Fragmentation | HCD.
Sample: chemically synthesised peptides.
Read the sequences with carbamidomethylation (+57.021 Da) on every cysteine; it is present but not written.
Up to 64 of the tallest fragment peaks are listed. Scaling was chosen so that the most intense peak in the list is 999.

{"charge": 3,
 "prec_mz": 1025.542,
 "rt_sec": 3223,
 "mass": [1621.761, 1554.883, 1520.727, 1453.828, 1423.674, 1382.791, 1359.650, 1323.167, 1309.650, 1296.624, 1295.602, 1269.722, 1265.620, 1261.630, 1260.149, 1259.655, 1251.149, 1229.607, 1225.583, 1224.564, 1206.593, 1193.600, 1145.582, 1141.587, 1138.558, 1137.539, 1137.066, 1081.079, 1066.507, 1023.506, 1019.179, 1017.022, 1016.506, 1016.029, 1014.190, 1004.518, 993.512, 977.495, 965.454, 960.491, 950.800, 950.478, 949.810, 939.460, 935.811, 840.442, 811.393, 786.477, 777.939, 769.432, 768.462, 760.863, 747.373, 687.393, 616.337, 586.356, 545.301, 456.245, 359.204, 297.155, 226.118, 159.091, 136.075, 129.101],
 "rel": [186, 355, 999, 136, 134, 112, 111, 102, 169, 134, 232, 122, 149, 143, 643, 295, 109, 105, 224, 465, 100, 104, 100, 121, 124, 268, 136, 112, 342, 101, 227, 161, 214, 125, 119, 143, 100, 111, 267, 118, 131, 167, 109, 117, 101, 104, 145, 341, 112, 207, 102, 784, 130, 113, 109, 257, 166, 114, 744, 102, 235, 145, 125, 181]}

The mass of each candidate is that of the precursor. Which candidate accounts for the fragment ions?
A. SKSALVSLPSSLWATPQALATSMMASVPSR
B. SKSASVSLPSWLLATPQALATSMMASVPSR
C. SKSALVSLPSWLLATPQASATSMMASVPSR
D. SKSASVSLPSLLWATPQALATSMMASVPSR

Answer: C
Matching the b and y ions to the spectrum gives 9 for A, 7 for B, 21 for C and 7 for D.

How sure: 0.98
Fragment assignments:
359.20	y3
545.30	y5
616.34	y6
747.37	y7
965.45	y9
1066.51	y10
1137.54	y11
1224.56	y12
1295.60	y13
1423.67	y14
1520.73	y15
760.86	y15^2+
1621.76	y16
811.39	y16^2+
586.36	b6
786.48	b8
1269.72	b12
1382.79	b13
1453.83	b14
1554.88	b15
777.94	b15^2+
768.46	b8-18
769.43	b8-17
226.12	internal PQ
297.16	internal PQA
159.09	immonium W